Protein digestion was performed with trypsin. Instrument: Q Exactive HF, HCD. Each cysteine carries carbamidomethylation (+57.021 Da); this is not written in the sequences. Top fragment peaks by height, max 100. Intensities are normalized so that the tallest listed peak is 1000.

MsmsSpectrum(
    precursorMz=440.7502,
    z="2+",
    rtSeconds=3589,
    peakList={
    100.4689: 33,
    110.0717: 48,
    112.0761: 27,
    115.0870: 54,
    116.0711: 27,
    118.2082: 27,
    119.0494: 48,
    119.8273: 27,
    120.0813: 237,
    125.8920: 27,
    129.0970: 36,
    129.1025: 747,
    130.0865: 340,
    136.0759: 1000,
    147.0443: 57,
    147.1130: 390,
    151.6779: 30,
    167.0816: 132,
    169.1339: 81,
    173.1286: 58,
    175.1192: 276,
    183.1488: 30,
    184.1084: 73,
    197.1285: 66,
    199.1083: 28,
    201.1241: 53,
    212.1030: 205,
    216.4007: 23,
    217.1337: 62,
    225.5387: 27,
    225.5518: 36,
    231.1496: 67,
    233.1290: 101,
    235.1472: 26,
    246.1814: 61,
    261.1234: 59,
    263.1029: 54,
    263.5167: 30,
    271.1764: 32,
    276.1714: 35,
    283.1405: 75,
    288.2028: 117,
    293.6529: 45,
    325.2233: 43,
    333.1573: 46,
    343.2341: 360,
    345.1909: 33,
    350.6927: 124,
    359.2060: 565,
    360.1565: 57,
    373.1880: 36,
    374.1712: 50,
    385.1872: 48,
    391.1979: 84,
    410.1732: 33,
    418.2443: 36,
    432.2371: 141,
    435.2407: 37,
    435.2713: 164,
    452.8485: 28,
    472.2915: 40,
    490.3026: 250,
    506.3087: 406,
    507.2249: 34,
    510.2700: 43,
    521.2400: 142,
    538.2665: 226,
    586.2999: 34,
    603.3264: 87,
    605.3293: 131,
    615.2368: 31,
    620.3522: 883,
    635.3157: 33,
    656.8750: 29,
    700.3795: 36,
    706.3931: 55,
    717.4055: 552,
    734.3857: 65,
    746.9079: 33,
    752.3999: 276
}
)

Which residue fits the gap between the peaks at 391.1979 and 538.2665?
The difference is 147.0686, which corresponds to phenylalanine (F), residue mass 147.0684.

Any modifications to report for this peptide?
No.

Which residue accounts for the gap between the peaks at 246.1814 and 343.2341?
For a gap of 97.0527, the match is proline (P), with residue mass 97.0528.

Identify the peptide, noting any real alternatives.
KFDFPVK (confidence 0.99)

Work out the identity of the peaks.
147.1130 y1; 246.1814 y2; 343.2341 y3; 490.3026 y4; 605.3293 y5; 752.3999 y6; 276.1714 b2; 391.1979 b3; 538.2665 b4; 635.3157 b5; 734.3857 b6; 129.1025 y1-18; 130.0865 y1-17; 325.2233 y3-18; 472.2915 y4-18; 373.1880 b3-18; 374.1712 b3-17; 521.2400 b4-17; 261.1234 b4-17(2+); 510.2700 a4; 706.3931 a6; 432.2371 precursor-17(2+); 360.1565 DFP internal; 410.1732 FDF internal; 507.2249 FDFP internal; 120.0813 imm(F)